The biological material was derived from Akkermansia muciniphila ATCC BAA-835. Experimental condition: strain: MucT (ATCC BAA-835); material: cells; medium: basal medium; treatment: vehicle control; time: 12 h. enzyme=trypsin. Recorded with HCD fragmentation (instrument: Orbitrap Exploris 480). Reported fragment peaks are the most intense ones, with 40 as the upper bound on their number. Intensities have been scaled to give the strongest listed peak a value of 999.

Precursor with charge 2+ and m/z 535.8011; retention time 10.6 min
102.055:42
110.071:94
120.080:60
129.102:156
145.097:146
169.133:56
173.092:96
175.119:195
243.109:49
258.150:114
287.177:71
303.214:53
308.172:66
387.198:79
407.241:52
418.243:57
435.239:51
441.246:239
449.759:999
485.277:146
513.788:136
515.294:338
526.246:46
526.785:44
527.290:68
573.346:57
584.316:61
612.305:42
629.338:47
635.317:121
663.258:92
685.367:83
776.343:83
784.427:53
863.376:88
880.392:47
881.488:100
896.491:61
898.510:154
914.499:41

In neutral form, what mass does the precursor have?
The neutral mass is 1069.588 Da, from (m/z − 1.00728) × 2.

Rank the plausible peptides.
TAPVEIRER - firm, 99%

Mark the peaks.
102.055 = imm. E | 145.097 = a2 | 173.092 = b2 | 175.119 = y1 | 287.177 = y4++ | 441.246 = y7-NH3++ | 449.759 = y7++ | 485.277 = y8++ | 527.290 = p-NH3++ | 573.346 = y4 | 685.367 = y5-NH3 | 784.427 = y6-NH3 | 881.488 = y7-NH3 | 896.491 = b8 | 898.510 = y7
Likely interfering peptide: MMRDELSKEESSSNPDRK [z=4] - 303.214 = y2 | 418.243 = y3 | 515.294 = y4 | 629.338 = y5 | 663.258 = b5 | 776.343 = b6 | 863.376 = b7